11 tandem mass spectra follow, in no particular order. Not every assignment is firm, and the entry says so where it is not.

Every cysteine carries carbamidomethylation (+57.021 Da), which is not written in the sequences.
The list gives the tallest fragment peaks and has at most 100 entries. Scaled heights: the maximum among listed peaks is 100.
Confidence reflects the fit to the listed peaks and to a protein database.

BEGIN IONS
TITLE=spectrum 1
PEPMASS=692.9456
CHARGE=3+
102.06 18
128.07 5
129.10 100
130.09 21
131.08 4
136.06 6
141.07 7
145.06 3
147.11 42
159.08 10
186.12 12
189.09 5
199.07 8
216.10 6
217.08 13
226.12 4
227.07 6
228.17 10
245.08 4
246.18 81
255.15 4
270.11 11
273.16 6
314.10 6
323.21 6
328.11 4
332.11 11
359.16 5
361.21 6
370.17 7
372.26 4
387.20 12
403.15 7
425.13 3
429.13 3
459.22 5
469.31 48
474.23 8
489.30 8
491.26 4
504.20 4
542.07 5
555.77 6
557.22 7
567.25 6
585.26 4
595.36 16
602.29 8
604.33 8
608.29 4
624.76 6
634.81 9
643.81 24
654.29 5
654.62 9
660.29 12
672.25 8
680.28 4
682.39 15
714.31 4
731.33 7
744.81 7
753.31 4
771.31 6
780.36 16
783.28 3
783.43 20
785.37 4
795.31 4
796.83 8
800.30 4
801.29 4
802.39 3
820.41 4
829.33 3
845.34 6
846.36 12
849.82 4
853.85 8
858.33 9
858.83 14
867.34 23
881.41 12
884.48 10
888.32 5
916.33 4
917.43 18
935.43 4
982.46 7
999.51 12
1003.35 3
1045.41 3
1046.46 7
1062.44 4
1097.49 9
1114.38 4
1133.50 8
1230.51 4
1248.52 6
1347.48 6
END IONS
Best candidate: SGKNSQEDSEDS(+79.97)EDKDVK, 0.55; alternatively SGKNSQEDS(+79.97)EDSEDKDVK, 0.45
The peaks do not settle the modification site.
Protein's organism: Homo sapiens
Assigned peaks (first sequence): 102.06 immonium E; 129.10 y1-H2O+; 130.09 y1-NH3+; 145.06 b2+; 147.11 y1+; 228.17 y2-H2O+; 246.18 y2+; 255.15 b3-H2O+; 273.16 b3+; 314.10 EDS-H2O internal; 332.11 EDS internal; 359.16 DKD internal; 361.21 y3+; 370.17 b4-NH3+; 387.20 b4+; 459.22 y8-H3PO4++; 474.23 b5+; 489.30 y4+; 567.25 y10-H3PO4++; 585.26 b6-NH3+; 602.29 b6+; 604.33 y5+; 624.76 y11-H3PO4++; 660.29 parent-H3PO4+++; 714.31 b7-NH3+; 731.33 b7+; 753.31 y13-H3PO4++; 796.83 y14-H3PO4++; 802.39 y7-H3PO4+; 829.33 b8-NH3+; 846.36 b8+; 853.85 y15-H3PO4++; 867.34 b16-H3PO4++; 916.33 b16++; 917.43 y8-H3PO4+; 1045.41 b10-NH3+; 1046.46 y9-H3PO4+; 1062.44 b10+; 1133.50 y10-H3PO4+; 1248.52 y11-H3PO4+

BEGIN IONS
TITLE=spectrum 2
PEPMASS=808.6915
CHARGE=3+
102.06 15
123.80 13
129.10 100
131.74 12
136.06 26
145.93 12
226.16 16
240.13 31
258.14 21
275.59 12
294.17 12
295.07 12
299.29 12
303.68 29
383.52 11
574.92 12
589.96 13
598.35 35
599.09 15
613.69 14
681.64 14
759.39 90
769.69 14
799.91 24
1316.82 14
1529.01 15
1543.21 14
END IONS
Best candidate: unassigned

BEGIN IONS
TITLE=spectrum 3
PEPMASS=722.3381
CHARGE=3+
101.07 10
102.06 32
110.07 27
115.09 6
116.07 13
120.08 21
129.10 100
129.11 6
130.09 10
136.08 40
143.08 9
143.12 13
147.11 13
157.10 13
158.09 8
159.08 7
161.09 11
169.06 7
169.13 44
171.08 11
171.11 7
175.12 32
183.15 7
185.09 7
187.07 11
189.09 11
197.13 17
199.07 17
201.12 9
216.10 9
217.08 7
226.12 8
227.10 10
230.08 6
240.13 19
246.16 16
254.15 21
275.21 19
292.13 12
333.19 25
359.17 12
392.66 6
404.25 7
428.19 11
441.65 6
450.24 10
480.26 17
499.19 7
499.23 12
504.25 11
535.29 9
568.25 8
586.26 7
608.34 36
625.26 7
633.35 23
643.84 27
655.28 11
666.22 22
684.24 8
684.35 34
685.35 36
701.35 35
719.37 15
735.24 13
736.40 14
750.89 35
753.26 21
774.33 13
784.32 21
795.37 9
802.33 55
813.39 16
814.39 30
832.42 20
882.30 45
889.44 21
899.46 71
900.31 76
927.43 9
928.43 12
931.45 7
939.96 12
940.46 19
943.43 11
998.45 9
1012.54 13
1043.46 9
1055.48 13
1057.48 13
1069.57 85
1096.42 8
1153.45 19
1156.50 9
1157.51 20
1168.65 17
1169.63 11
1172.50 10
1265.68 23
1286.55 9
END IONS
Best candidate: RSDS(+79.97)ASSEPVGIYQGFEKK, 0.90; alternatively RS(+79.97)DSASSEPVGIYQGFEKK, 0.10
The peaks do not settle the modification site.
Calculated mass: 2163.9838 Da
Protein's organism: Homo sapiens
Assigned peaks (first sequence): 101.07 immonium Q; 102.06 immonium E; 120.08 immonium F; 129.10 y1-H2O+; 130.09 y1-NH3+; 136.08 immonium Y; 143.12 GI-CO internal; 147.11 y1+; 157.10 VG internal; 159.08 AS internal; 169.13 PV-CO internal; 171.11 GI internal; 189.09 SE-CO internal; 197.13 PV internal; 199.07 SE-H2O internal; 217.08 SE internal; 227.10 EP internal; 254.15 PVG internal; 275.21 y2+; 292.13 YQ internal; 359.17 b3+; 404.25 y3+; 428.19 b4-H3PO4+; 441.65 b8-H2O++; 450.24 y7++; 499.19 b9++; 499.23 b5-H3PO4+; 535.29 y9++; 586.26 b6-H3PO4+; 608.34 y5+; 625.26 b12-NH3++; 633.35 y11++; 666.22 b6-H2O+; 684.24 b6+; 719.37 y6-NH3+; 736.40 y6+; 753.26 b7-H2O+; 802.33 b8-H3PO4+; 882.30 b8-H2O+; 899.46 y7+; 900.31 b8+; 998.45 b10-H3PO4+; 1012.54 y8+; 1055.48 b11-H3PO4+; 1069.57 y9+; 1096.42 b10+; 1153.45 b11+; 1168.65 y10+; 1169.63 y10+ M+1; 1265.68 y11+

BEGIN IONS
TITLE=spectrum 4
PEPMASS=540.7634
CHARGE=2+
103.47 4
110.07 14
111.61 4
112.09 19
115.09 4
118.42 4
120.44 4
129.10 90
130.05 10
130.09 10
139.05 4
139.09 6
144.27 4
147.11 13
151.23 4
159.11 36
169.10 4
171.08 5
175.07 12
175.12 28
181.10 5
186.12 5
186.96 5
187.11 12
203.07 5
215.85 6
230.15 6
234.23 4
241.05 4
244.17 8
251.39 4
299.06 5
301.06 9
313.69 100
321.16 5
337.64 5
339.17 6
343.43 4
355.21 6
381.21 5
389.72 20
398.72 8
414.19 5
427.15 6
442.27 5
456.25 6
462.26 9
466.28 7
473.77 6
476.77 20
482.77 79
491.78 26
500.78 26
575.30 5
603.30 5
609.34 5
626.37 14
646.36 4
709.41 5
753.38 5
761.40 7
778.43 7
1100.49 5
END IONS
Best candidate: SVST(+79.97)PPRTR, 0.98
Calculated mass: 1079.5125 Da
Protein's organism: Homo sapiens
Assigned peaks: 112.09 immonium R-NH3; 159.11 a2+; 169.10 b2-H2O+; 175.12 y1+; 187.11 b2+; 313.69 y5++; 355.21 y6-H3PO4++; 398.72 y7-H3PO4++; 491.78 parent-H3PO4++; 609.34 y5-NH3+; 626.37 y5+; 709.41 y6-H3PO4+

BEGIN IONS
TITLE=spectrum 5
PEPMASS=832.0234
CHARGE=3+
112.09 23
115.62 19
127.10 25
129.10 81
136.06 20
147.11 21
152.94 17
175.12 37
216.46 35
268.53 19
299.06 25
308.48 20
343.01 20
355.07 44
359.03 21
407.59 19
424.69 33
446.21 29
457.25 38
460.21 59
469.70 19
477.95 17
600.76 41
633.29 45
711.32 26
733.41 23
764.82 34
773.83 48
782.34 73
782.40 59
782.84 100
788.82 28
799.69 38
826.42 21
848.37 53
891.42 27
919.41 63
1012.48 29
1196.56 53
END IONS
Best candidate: none found

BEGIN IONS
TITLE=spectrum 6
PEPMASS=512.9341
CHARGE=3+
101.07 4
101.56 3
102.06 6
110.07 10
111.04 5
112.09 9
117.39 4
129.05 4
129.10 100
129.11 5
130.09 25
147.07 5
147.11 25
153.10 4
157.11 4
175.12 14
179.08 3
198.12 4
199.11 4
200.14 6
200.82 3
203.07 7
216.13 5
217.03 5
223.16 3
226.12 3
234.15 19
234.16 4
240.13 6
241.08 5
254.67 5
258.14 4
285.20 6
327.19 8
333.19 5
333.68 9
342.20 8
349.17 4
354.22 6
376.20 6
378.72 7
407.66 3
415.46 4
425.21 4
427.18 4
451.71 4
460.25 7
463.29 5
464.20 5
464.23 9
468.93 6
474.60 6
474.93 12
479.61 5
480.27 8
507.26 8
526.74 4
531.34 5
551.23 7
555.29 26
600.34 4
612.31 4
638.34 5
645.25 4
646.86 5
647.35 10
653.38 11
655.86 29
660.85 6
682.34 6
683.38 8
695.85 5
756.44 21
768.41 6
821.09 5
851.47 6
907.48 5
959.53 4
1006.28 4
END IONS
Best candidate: KSIRDT(+79.97)PAKNAQK, 0.99
Calculated mass: 1535.7821 Da
Protein's organism: Homo sapiens
Assigned peaks: 101.07 immonium Q; 112.09 immonium R-NH3; 129.10 y1-H2O+; 130.09 y1-NH3+; 147.11 y1+; 198.12 b2-H2O+; 199.11 b2-NH3+; 216.13 b2+; 234.16 b4-H2O++; 258.14 y2-NH3+; 342.20 b6-H3PO4++; 378.72 y7++; 460.25 y4+; 480.27 parent-H3PO4+++; 507.26 parent-NH3+++; 526.74 y9++; 600.34 b5+; 646.86 b12-H3PO4++; 655.86 y12-H3PO4++; 683.38 b6-H3PO4+; 695.85 b12++; 756.44 y7+; 851.47 b8-H3PO4+

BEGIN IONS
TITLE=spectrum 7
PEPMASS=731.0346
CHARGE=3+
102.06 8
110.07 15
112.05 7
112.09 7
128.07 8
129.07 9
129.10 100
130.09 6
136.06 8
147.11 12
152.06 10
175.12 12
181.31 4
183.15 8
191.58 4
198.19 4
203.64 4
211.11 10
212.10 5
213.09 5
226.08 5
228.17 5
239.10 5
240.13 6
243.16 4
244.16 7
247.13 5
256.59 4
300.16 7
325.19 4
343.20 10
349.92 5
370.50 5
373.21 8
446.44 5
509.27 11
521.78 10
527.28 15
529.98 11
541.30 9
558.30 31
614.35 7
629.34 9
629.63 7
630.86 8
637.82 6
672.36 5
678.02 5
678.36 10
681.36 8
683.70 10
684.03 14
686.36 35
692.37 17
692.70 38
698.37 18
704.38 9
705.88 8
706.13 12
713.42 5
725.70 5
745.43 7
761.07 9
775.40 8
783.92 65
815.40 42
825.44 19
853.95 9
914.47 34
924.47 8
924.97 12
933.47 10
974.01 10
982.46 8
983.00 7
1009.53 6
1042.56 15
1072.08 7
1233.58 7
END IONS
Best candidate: KVDTT(+79.97)PNQGKKVEGAPTQGR, 0.95
Calculated mass: 2190.0794 Da
Protein's organism: Homo sapiens
Assigned peaks: 102.06 immonium E; 112.09 immonium R-NH3; 129.07 GA internal; 175.12 y1+; 212.10 PN internal; 228.17 b2+; 325.19 b3-H2O+; 343.20 b3+; 521.78 y10++; 527.28 b5-H3PO4+; 558.30 y5+; 614.35 y12++; 629.34 y6+; 678.36 y13++; 686.36 y7+; 698.37 parent-H3PO4+++; 704.38 b13-H3PO4++; 775.40 y15-NH3++; 783.92 y15++; 815.40 y8+; 825.44 y16-H3PO4++; 914.47 y9+; 924.97 y17++; 933.47 y18-H3PO4++; 982.46 y18++; 983.00 y19-H3PO4++; 1042.56 y10+

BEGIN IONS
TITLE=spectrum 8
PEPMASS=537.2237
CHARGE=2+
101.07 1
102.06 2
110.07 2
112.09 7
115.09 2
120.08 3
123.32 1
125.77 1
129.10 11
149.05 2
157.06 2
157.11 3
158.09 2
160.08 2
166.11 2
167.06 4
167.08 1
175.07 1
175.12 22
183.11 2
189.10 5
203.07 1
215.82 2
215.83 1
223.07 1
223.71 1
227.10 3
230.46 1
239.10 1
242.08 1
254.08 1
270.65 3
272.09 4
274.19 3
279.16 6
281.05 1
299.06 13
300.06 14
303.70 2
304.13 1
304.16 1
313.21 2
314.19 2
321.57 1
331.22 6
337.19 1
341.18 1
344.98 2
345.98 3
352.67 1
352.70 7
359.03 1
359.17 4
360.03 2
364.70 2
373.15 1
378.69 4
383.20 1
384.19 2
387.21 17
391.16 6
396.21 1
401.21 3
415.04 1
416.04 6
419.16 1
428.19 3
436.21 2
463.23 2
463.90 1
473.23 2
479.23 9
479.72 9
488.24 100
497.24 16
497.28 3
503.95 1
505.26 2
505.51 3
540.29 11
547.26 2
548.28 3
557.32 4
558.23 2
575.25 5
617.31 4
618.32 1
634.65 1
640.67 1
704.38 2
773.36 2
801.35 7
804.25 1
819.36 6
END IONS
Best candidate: SDS(+79.97)FPERR, 0.55; alternatively RSDS(+79.97)FPER, 0.40
Another sequence also explains some of the peaks.
Assigned peaks (first sequence): 102.06 immonium E; 112.09 immonium R-NH3; 120.08 immonium F; 157.11 y1-H2O+; 158.09 y1-NH3+; 175.07 a2+; 175.12 y1+; 203.07 b2+; 227.10 PE internal; 270.65 y4-NH3++; 272.09 b3-H3PO4+; 279.16 y4++; 313.21 y2-H2O+; 314.19 y2-NH3+; 331.22 y2+; 352.70 y5++; 383.20 PER internal; 387.21 y6-H3PO4++; 419.16 b4-H3PO4+; 488.24 parent-H3PO4++; 540.29 y4-NH3+; 557.32 y4+; 704.38 y5+; 801.35 b7-H3PO4+

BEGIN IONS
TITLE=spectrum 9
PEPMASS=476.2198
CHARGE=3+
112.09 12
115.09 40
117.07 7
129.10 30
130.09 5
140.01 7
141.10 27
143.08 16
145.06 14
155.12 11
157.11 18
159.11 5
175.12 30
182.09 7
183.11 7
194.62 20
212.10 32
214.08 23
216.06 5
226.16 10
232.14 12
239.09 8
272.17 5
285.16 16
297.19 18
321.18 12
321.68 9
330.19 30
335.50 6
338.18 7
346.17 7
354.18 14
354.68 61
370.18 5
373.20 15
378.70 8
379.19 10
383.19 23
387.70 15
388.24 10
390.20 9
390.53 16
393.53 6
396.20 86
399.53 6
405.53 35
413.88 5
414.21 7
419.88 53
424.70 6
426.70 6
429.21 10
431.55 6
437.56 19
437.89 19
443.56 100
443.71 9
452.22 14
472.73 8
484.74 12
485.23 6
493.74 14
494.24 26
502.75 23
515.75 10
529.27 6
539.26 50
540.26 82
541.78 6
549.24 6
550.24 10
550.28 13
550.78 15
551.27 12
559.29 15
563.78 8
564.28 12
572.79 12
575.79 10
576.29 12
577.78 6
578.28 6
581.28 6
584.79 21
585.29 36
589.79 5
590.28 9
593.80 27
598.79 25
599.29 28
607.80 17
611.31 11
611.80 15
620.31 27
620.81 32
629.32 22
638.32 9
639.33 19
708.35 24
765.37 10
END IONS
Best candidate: AAS(+79.97)LTEDRDRGR, 0.65; alternatively AASLT(+79.97)EDRDRGR, 0.35
The peaks do not settle the modification site.
Protein's organism: Homo sapiens
Assigned peaks (first sequence): 112.09 immonium R-NH3; 115.09 a2+; 143.08 b2+; 157.11 y1-H2O+; 175.12 y1+; 194.62 y3++; 212.10 b3-H3PO4+; 232.14 y2+; 321.18 y5-H2O++; 321.68 y5-NH3++; 330.19 y5++; 373.20 y9+++; 378.70 y6-H2O++; 379.19 y6-NH3++; 387.70 y6++; 388.24 y3+; 443.56 parent-H3PO4+++; 443.71 y7-NH3++; 452.22 y7++; 493.74 y8-H2O++; 494.24 y8-NH3++; 502.75 y8++; 550.28 y9-H2O++; 550.78 y9-H2O++ M+1; 559.29 y9++; 577.78 b11-H3PO4++; 578.28 b11-H3PO4++ M+1; 593.80 y10-H3PO4++; 629.32 y11-H3PO4++

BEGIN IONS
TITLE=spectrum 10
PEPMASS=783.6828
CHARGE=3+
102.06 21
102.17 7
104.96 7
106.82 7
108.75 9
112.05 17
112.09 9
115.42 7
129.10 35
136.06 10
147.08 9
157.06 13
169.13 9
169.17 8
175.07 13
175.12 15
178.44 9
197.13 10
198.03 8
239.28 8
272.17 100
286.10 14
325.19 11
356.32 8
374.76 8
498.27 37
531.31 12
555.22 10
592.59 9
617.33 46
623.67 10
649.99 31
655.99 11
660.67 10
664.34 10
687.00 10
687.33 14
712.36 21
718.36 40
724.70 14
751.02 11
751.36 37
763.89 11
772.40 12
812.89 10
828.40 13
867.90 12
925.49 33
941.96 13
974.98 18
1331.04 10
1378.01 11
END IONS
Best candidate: no reliable match

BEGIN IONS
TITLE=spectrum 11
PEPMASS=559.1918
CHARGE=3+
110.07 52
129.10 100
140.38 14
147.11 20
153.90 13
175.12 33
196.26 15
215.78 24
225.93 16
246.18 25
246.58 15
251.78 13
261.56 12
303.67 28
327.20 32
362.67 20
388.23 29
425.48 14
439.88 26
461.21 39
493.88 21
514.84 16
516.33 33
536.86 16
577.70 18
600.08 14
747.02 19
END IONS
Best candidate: no reliable match

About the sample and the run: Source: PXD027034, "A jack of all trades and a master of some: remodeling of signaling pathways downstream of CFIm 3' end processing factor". Source organism: Homo sapiens. Spectra were acquired on Q Exactive HF.